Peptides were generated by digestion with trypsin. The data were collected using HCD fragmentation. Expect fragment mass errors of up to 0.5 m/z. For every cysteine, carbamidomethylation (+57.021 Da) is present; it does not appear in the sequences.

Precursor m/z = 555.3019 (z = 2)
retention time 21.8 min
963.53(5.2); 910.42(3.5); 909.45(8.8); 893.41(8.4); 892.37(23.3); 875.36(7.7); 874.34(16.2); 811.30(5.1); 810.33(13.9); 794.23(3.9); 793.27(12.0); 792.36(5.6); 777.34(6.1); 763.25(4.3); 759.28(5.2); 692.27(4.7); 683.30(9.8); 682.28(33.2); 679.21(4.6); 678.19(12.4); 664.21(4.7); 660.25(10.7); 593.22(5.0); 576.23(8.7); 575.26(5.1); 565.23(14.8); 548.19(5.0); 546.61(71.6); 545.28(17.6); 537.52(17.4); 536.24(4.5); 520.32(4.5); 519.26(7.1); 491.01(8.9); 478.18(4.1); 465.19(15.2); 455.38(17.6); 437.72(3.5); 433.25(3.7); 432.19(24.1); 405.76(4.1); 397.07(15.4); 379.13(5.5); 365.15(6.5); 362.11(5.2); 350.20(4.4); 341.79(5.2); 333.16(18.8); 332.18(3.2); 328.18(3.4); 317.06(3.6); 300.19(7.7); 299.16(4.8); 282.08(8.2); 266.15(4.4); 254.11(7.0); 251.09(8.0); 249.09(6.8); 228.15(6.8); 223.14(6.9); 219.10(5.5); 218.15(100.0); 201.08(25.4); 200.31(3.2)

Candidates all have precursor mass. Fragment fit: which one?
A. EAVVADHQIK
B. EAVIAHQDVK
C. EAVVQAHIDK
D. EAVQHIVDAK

(D)
Ion matches (b and y): 9 for A, 8 for B, 8 for C and 18 for D.

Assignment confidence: confident, 99%
Annotation: y2 (218.15), p-H2O 2+ (546.61), y6 (682.28), b2 (201.08), y4 (432.19), b8 (892.37), y3 (333.16), y8 2+ (455.38), y5 (545.28), b8-H2O (874.34), b5 (565.23), y7 (810.33), b6 (678.19), y7-NH3 (793.27), b6-H2O (660.25), y6 iso1 (683.30), y9 2+ (491.01), y8 (909.45), b8 iso1 (893.41), b3-H2O (282.08), b3 (300.19), b7 (777.34), y7-H2O (792.36), b7-H2O (759.28), y6 2+ (341.79), y7 iso1 (811.30), b5-NH3 (548.19), b6 iso1 (679.21), y7 2+ (405.76), y7-NH3 iso1 (794.23), y4 iso1 (433.25), y8 iso1 (910.42)